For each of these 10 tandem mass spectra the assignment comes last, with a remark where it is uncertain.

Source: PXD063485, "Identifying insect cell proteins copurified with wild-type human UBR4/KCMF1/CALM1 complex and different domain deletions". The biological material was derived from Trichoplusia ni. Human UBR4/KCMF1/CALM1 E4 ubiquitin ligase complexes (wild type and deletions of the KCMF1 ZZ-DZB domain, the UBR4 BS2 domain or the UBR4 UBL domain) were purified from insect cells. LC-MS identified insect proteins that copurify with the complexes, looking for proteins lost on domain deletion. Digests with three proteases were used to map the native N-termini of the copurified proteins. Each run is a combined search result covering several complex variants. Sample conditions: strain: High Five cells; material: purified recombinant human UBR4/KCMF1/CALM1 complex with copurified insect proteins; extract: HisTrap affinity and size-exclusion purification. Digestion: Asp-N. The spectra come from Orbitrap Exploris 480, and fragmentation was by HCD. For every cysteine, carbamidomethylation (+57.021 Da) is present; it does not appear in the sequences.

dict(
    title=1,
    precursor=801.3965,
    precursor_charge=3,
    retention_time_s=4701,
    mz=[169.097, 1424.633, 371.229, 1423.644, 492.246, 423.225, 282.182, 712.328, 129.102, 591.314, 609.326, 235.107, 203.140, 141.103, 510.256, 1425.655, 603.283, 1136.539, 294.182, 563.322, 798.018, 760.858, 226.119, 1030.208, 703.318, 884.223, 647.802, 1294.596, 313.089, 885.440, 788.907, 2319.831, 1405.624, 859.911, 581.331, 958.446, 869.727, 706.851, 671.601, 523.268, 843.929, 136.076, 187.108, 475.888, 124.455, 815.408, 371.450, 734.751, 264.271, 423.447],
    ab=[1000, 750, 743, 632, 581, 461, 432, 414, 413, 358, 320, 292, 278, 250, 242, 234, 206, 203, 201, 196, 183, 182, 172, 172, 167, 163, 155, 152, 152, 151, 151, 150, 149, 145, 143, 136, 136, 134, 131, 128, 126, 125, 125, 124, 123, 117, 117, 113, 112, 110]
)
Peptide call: DAAHKLQDDAASAEPPVESVPALA
Confidence: 0.90
Peaks accounted for: y2 203.140; internal PAL 282.182; internal PPV 294.182; y4 371.229; internal EPPV 423.225; internal PPVES 510.256; b5 523.268; b12-H2O(2+) 603.283; internal PPVESV 609.326; b13(2+) 647.802; b14-H2O(2+) 703.318; b14(2+) 712.328; b15(2+) 760.858; b19-NH3(2+) 958.446; b11 1136.539; b13 1294.596; b14-H2O 1405.624; b14 1423.644

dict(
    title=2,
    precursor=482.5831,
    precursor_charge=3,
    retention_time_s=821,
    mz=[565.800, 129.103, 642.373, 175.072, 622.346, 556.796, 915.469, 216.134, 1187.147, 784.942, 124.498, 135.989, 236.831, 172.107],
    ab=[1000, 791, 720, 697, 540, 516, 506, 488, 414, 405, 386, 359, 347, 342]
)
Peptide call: DSISKGESPQRNK
Confidence: 0.90
Peaks accounted for: y1-H2O 129.103; a2 175.072; internal SK 216.134; y10-H2O(2+) 556.796; y10(2+) 565.800; y11(2+) 622.346; y5 642.373; y8 915.469

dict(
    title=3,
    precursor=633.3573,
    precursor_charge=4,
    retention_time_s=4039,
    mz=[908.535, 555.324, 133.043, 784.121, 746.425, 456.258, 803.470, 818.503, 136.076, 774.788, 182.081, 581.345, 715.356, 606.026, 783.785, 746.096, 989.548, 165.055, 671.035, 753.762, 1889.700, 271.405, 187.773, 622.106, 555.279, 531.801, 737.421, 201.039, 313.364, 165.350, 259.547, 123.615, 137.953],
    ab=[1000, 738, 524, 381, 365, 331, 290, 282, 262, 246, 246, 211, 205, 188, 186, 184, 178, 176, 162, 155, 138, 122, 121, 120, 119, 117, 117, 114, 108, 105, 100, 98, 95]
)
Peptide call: DRIAVCPICRKQVEKRILLY
Confidence: 0.90
Peaks accounted for: immonium C(cam) 133.043; immonium Y 136.076; y1 182.081; b4 456.258; b5 555.324; y14(3+) 606.026; b6 715.356; b18(3+) 746.096; b18(3+) isotope 746.425; y18(3+) 753.762; b19(3+) 783.785; b19(3+) isotope 784.121; y12(2+) 803.470; y14(2+) 908.535

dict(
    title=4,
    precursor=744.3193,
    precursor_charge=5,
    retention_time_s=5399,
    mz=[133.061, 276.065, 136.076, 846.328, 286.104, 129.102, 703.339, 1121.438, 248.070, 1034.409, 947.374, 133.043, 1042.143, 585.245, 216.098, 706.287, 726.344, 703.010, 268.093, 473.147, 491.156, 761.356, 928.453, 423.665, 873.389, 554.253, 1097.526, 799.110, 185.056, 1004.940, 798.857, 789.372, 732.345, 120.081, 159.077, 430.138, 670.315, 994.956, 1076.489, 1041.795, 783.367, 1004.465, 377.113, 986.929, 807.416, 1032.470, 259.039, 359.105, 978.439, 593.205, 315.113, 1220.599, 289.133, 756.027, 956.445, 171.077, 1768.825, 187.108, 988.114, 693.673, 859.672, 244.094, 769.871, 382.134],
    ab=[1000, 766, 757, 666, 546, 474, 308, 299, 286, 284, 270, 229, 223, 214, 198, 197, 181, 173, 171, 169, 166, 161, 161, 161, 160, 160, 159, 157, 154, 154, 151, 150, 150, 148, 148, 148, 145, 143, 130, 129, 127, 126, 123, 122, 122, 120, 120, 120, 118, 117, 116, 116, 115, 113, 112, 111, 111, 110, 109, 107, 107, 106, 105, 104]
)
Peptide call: DCTNPGCDYICKLLGFKHGTCVSSTTCRCYS
Confidence: 0.90
Peaks accounted for: immonium F 120.081; immonium C(cam) 133.043; immonium Y 136.076; a2 248.070; b2 276.065; internal PGC 315.113; b3-H2O 359.105; b3 377.113; y6(2+) 423.665; internal PGCD 430.138; b4-H2O 473.147; b4 491.156; y4 585.245; internal PGCDY 593.205; internal PGCDYI 706.287; y6 846.328; y7 947.374; y8 1034.409; y27(3+) 1076.489; y9 1121.438

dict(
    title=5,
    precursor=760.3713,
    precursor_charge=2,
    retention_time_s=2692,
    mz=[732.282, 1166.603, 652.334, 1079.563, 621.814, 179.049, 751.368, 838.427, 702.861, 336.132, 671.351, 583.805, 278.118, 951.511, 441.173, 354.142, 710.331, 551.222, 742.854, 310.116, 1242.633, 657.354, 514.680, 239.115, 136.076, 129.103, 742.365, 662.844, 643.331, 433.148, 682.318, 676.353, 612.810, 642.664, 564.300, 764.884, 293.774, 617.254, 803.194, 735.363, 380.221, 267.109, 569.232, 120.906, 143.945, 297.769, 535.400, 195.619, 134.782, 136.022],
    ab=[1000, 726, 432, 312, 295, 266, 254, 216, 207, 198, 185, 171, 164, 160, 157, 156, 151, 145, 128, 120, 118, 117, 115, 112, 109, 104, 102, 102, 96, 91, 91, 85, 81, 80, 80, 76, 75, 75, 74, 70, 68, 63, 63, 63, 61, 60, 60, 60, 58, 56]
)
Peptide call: DTHSQIKRFEVC
Confidence: 0.99
Peaks accounted for: y1 179.049; internal TH 239.115; y2 278.118; b3-H2O 336.132; b3 354.142; b4 441.173; b5-H2O 551.222; b5 569.232; y9(2+) 583.805; b10-H2O(2+) 612.810; b10(2+) 621.814; y10-H2O(2+) 643.331; y10(2+) 652.334; b11-NH3(2+) 662.844; b11(2+) 671.351; b6 682.318; y11(2+) 702.861; y5 710.331; precursor-H2O(2+) 751.368; y6 838.427; y7 951.511; y8 1079.563; y9 1166.603; b10 1242.633

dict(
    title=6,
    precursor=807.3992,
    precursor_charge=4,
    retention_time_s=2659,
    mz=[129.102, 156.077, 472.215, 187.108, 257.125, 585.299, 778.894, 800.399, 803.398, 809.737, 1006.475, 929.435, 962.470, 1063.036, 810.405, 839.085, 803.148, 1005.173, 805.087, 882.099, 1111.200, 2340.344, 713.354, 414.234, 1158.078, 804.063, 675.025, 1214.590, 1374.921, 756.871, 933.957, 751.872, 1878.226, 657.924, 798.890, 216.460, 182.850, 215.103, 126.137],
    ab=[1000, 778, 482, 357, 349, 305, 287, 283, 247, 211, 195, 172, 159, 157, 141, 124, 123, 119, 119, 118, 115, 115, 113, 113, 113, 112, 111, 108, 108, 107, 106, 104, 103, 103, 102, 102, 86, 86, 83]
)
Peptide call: DVKAEEKNSTLEQDKPKVEEESQLSQTH
Confidence: 0.90
Peaks accounted for: y1 156.077; a2 187.108; b2 215.103; y2 257.125; b4 414.234; y4 472.215; y5 585.299; y6 713.354; precursor-NH3(4+) 803.148; precursor-NH3(4+) isotope 803.398; b21(3+) 809.737; y8 929.435; b17-NH3(2+) 962.470; y17(2+) 1006.475; y18(2+) 1063.036

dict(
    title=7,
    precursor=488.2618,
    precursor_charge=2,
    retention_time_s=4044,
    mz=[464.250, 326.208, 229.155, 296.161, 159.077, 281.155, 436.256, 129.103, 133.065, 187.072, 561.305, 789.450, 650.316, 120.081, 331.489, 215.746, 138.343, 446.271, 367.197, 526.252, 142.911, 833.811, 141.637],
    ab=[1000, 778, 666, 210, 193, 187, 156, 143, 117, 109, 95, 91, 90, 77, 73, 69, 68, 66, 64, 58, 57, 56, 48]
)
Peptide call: DAPPTPAPPL
Confidence: 0.90
Peaks accounted for: a2 159.077; b2 187.072; y2 229.155; internal PPT 296.161; y3 326.208; internal APPT 367.197; internal PPTPA 464.250; internal PPTPAP 561.305; b7 650.316; y8 789.450

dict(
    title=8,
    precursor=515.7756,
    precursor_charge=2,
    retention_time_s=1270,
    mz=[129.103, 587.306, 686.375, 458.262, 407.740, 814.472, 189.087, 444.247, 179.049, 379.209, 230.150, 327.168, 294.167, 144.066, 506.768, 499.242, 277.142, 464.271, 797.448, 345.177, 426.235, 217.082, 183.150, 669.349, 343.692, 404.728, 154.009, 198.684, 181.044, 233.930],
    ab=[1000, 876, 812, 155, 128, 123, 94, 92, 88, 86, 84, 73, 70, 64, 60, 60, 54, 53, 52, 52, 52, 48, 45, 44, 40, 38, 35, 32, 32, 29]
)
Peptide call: DTKVAHRFG
Confidence: 0.99
Peaks accounted for: a2 189.087; b2 217.082; internal TK 230.150; internal HR 294.167; b3-H2O 327.168; y6(2+) 343.692; b3 345.177; y3 379.209; b7(2+) 404.728; y7(2+) 407.740; b4-H2O 426.235; b4 444.247; y8(2+) 458.262; internal VAHR 464.271; y4-NH3 499.242; precursor-H2O(2+) 506.768; y5 587.306; y6-NH3 669.349; y6 686.375; y7-NH3 797.448; y7 814.472

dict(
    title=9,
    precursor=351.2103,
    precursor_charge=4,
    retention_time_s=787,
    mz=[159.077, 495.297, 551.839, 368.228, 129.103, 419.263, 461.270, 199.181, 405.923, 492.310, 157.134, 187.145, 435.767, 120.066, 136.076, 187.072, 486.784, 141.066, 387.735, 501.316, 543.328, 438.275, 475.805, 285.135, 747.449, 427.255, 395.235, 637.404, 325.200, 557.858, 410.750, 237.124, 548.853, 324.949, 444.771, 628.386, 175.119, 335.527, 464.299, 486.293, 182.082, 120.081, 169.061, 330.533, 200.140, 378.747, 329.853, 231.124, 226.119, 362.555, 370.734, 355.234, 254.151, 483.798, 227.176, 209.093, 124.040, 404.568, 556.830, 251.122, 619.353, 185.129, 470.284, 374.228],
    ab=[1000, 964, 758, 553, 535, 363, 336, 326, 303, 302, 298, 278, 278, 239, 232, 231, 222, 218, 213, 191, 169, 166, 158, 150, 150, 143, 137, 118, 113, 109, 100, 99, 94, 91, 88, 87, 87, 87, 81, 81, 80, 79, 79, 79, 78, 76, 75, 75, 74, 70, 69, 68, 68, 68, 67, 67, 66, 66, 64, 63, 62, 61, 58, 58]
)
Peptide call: DALLLEVISKSLT
Confidence: 0.90
Peaks accounted for: y1 120.066; a2 159.077; b2-H2O 169.061; b2 187.072; y7(2+) 374.228; b4-H2O 395.235; y9-H2O(2+) 486.293; y9-NH3(2+) 486.784; y9(2+) 495.297; y10-NH3(2+) 543.328; y10(2+) 551.839; y7 747.449

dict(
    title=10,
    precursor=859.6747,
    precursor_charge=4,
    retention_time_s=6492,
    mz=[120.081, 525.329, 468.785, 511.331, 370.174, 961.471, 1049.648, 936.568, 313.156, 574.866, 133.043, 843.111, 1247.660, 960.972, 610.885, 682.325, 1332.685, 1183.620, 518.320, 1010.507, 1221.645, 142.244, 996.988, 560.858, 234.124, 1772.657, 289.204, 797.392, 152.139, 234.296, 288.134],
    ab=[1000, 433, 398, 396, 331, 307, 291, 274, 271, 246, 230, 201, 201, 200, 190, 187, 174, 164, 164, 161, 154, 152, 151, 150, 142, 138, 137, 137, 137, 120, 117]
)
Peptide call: DKRPLGVGLLVAGYDDQGPHIYQTCPSANFF
Confidence: 0.60
Close rivals: something unlisted 0.40
Peaks accounted for: immonium F 120.081; immonium C(cam) 133.043; y2 313.156; internal PSAN 370.174; b9(2+) 468.785; b10(2+) 525.329; b11(2+) 574.866; y6 682.325; b9 936.568; b10 1049.648